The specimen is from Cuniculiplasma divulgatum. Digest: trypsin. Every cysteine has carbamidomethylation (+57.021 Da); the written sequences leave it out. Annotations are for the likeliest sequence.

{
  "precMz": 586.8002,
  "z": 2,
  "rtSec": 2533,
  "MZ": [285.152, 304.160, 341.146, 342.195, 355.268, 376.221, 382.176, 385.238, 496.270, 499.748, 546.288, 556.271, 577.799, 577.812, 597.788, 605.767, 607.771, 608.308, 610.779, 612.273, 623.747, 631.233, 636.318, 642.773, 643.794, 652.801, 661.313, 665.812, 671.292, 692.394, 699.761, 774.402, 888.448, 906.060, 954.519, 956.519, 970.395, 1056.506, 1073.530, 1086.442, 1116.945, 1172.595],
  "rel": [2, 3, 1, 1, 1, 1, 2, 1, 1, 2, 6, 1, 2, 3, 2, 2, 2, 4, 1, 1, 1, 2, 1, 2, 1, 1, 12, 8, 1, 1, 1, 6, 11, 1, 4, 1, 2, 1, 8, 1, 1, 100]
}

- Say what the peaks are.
  parent	1172.595
y5	661.313
y7	888.448
y9	1073.530
y6	774.402
y4	546.288
y2	304.160
parent-H2O²⁺	577.799
y8-H2O²⁺	499.748
b4-NH3	382.176
b3	285.152
y9-NH3	1056.506

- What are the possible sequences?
  VGQNLDIEER 0.99

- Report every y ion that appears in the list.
  y2, y4, y5, y6, y7 and y9.

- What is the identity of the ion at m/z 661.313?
  It is y5 at m/z 661.313: the last 5 residues (DIEER), charge 1+.

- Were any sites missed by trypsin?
  Zero missed sites.

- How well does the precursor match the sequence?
  The calculated m/z is 586.7989, so the error is +2.2 ppm.